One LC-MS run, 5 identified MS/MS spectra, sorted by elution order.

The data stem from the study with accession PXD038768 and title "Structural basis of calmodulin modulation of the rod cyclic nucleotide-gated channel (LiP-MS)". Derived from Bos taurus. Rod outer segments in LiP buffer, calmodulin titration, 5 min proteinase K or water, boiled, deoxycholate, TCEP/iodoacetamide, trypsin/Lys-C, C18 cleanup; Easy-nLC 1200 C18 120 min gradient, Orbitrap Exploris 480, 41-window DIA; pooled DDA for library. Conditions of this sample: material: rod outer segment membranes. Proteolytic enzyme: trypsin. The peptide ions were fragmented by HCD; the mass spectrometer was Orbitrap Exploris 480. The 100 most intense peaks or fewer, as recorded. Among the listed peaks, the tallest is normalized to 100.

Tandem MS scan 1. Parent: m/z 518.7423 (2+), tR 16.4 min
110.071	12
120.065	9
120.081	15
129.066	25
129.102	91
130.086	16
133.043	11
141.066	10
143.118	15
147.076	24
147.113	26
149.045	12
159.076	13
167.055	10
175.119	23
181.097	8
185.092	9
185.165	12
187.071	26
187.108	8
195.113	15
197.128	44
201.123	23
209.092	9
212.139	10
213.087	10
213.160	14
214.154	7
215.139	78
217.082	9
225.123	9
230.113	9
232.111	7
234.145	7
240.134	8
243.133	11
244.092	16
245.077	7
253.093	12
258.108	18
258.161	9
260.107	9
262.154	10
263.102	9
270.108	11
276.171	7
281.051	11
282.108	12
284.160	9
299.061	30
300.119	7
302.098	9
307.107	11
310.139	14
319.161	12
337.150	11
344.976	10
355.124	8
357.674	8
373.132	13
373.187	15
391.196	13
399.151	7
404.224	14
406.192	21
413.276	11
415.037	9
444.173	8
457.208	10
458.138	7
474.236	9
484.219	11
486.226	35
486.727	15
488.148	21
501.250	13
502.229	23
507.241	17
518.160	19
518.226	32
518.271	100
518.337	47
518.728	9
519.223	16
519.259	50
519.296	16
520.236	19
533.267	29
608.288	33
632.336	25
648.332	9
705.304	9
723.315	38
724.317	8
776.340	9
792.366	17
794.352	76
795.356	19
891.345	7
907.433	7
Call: EIADTTSGDK (confidence 99%)
Fragment annotation:
mz,ion
129.102,y(1)-H2O
130.086,y(1)-NH3
147.113,y(1)
215.139,a(2)
225.123,b(2)-H2O
243.133,b(2)
319.161,y(3)
406.192,y(4)
507.241,y(5)
608.288,y(6)
705.304,y(7)-H2O
723.315,y(7)
724.317,y(7) isotope
776.340,y(8)-H2O
794.352,y(8)
795.356,y(8) isotope
907.433,y(9)

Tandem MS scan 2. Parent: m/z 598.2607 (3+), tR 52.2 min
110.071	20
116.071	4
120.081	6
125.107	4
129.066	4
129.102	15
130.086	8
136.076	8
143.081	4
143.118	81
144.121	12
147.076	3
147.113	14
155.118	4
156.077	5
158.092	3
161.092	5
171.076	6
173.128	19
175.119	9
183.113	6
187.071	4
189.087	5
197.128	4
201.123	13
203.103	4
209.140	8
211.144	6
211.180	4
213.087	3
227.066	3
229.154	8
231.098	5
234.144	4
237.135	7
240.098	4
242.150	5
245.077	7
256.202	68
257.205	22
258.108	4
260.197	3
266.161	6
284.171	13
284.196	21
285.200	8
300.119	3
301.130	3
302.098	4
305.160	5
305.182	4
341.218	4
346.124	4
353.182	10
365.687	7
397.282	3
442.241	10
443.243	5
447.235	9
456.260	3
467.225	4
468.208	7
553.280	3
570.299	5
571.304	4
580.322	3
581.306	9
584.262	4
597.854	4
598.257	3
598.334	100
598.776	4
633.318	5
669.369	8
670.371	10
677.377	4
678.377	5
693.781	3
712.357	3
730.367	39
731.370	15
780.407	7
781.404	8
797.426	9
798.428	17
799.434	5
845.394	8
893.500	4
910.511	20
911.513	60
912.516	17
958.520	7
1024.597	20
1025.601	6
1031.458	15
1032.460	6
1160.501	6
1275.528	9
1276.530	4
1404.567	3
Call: LSSTEDEGEDPWYHK (confidence 99%)
Fragment annotation:
mz,ion
110.071,Imm-H
129.102,y(1)-H2O
130.086,y(1)-NH3
136.076,Imm-Y
147.113,y(1)
173.128,a(2)
183.113,b(2)-H2O
201.123,b(2)
266.161,y(2)-H2O
284.171,y(2)
302.098,internal-DEG
346.124,internal-TED
365.687,y(5)++
447.235,y(3)
584.262,internal-PWYH
598.257,precursor+++
633.318,y(4)
693.781,y(11)-H2O++
730.367,y(5)
731.370,y(5) isotope
845.394,y(6)
1031.458,y(8)
1032.460,y(8) isotope
1160.501,y(9)
1275.528,y(10)
1276.530,y(10) isotope
1404.567,y(11)

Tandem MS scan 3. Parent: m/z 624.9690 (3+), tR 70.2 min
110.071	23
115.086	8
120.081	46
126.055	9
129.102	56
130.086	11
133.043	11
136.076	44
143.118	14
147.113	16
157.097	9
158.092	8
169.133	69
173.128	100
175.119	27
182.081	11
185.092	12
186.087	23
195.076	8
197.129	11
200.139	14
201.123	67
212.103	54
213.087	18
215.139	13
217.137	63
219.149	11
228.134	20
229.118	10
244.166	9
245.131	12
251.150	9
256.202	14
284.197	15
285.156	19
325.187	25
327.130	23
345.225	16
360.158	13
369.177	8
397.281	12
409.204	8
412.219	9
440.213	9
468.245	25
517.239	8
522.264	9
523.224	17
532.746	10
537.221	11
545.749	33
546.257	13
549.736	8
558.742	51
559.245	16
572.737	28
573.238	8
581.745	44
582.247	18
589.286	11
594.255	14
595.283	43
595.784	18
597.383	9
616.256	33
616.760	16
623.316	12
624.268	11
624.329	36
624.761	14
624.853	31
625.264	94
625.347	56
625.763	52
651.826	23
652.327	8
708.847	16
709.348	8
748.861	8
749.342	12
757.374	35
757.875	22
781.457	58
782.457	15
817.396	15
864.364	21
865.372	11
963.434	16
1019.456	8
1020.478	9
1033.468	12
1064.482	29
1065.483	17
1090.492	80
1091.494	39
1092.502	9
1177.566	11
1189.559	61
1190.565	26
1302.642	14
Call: IMDPNIVGSEH(+57.02)YDVAR (confidence 90%)
Fragment annotation:
mz,ion
110.071,Imm-H
136.076,Imm-Y
158.092,y(1)-NH3
175.119,y(1)
217.137,a(2)
245.131,b(2)
325.187,internal-PNI
327.130,internal-DPN
345.225,y(3)
360.158,b(3)
409.204,y(6)++
440.213,internal-DPNI
517.239,y(8)++
545.749,y(9)++
595.283,y(10)++
595.784,y(10)++ isotope
623.316,y(5)
651.826,y(11)++
652.327,y(11)++ isotope
708.847,y(12)++
709.348,y(12)++ isotope
748.861,y(13)-NH3++
757.374,y(13)++
757.875,y(13)++ isotope
817.396,y(6)
1033.468,y(8)
1090.492,y(9)
1091.494,y(9) isotope
1092.502,y(9) 2nd isotope
1189.559,y(10)
1190.565,y(10) isotope
1302.642,y(11)

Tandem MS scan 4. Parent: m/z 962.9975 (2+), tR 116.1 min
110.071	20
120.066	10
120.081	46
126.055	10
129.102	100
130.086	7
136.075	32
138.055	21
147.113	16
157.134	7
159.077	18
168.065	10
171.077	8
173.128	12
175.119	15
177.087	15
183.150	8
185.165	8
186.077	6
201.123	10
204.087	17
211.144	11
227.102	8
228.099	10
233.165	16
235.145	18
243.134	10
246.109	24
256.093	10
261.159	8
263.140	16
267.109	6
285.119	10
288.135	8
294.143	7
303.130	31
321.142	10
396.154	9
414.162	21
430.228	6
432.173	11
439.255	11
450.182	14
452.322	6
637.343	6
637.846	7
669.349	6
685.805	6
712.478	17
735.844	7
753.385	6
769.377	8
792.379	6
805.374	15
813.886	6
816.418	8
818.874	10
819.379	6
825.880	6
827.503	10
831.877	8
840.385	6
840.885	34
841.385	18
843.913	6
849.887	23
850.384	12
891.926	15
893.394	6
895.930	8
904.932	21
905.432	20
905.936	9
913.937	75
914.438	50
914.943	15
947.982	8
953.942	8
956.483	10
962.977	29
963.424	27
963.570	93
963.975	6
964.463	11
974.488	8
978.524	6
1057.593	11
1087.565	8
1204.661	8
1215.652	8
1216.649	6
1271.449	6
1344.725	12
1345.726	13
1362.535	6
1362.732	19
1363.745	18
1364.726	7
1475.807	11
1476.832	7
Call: FLKPLIDTEFSAIEGSGT (confidence 99%)
Fragment annotation:
mz,ion
120.066,y(1)
120.081,Imm-F
159.077,y(2)-H2O
177.087,y(2)
233.165,a(2)
246.109,y(3)-H2O
261.159,b(2)
303.130,y(4)-H2O
321.142,y(4)
432.173,y(5)-H2O
439.255,internal-PLID
450.182,y(5)
452.322,internal-LKPL
637.343,b(11)-H2O++
637.846,b(11)-H2O++ isotope
669.349,internal-PLIDTE
712.478,b(6)
827.503,b(7)
1057.593,b(9)
1204.661,b(10)
1344.725,b(12)-H2O
1345.726,b(12)-H2O isotope
1362.732,b(12)
1363.745,b(12) isotope
1475.807,b(13)

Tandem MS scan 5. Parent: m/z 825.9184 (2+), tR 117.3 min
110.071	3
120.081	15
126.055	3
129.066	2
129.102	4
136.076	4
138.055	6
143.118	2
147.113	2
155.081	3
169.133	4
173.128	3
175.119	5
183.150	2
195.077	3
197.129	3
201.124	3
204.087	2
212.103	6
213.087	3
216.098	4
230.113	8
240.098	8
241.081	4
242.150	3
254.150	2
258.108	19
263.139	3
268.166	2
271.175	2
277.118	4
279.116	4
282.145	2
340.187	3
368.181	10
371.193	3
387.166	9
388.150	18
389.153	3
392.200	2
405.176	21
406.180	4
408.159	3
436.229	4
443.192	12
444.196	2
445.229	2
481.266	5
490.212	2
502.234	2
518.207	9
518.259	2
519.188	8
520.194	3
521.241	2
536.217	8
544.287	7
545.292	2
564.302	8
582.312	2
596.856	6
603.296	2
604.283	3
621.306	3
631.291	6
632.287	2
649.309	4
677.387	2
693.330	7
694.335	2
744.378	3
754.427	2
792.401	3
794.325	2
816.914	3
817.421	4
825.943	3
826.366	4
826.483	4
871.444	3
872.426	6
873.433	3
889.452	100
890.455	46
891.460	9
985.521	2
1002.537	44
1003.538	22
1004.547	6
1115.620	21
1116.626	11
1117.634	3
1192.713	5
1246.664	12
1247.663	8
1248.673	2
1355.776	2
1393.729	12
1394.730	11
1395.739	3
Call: QEFMILPVGAENFR (confidence 99%)
Fragment annotation:
mz,ion
120.081,Imm-F
129.066,internal-GA
169.133,internal-PV-CO
175.119,y(1)
197.129,internal-PV
230.113,a(2)
240.098,b(2)-H2O
241.081,b(2)-NH3
254.150,internal-PVG
258.108,b(2)
277.118,internal-EF
279.116,internal-FM
387.166,b(3)-H2O
388.150,b(3)-NH3
389.153,b(3)-NH3 isotope
392.200,internal-FMI
405.176,b(3)
406.180,b(3) isotope
408.159,internal-EFM
436.229,y(3)
445.229,y(8)++
518.207,b(4)-H2O
519.188,b(4)-NH3
520.194,b(4)-NH3 isotope
521.241,internal-EFMI
536.217,b(4)
631.291,b(5)-H2O
693.330,y(6)
694.335,y(6) isotope
744.378,b(6)-H2O
792.401,y(7)
816.914,precursor-H2O++
817.421,precursor-H2O++ isotope
871.444,y(8)-H2O
872.426,y(8)-NH3
873.433,y(8)-NH3 isotope
889.452,y(8)
890.455,y(8) isotope
891.460,y(8) 2nd isotope
1002.537,y(9)
1003.538,y(9) isotope
1004.547,y(9) 2nd isotope
1115.620,y(10)
1116.626,y(10) isotope
1117.634,y(10) 2nd isotope
1246.664,y(11)
1247.663,y(11) isotope
1248.673,y(11) 2nd isotope
1393.729,y(12)
1394.730,y(12) isotope
1395.739,y(12) 2nd isotope